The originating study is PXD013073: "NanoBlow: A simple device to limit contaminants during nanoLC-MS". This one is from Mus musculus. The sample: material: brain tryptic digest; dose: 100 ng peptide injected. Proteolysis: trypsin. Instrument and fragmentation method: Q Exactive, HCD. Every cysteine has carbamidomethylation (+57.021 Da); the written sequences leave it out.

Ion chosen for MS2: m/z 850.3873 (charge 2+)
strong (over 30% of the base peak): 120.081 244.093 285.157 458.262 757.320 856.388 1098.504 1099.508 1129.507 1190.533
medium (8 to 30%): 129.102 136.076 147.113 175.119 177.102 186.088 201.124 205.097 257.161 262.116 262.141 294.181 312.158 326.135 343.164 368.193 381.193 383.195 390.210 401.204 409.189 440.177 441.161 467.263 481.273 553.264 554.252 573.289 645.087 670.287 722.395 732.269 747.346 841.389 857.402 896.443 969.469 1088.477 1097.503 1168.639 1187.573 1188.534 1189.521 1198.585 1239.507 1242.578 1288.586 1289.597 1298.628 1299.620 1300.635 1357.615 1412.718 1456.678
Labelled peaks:
imm(F)	120.081
y1-H2O	129.102
y1	147.113
b2	244.093
y2	294.181
b3-NH3	326.135
b3	343.164
b4-H2O	440.177
b4-NH3	441.161
b5-H2O	553.264
b5-NH3	554.252
y5	670.287
y6	757.320
prec-H2O²⁺	841.389
y7	856.388
y8	969.469
b10-H2O	1099.508
y9	1129.507
y10	1242.578
y11	1357.615
y12	1456.678
Leading candidate: QDVDLCLVSSCEFK (confidence 99%)
PTMs: only the fixed ones
Monoisotopic mass: 1698.7593 Da
Precursor mass error: +0.4 ppm
Intensity explained: 40%
From protein: Microtubule-associated protein 1B (Map1b, P14873)
Residues: 2074-2087
Order not shown by the fragments: Q1-D2, S10-E12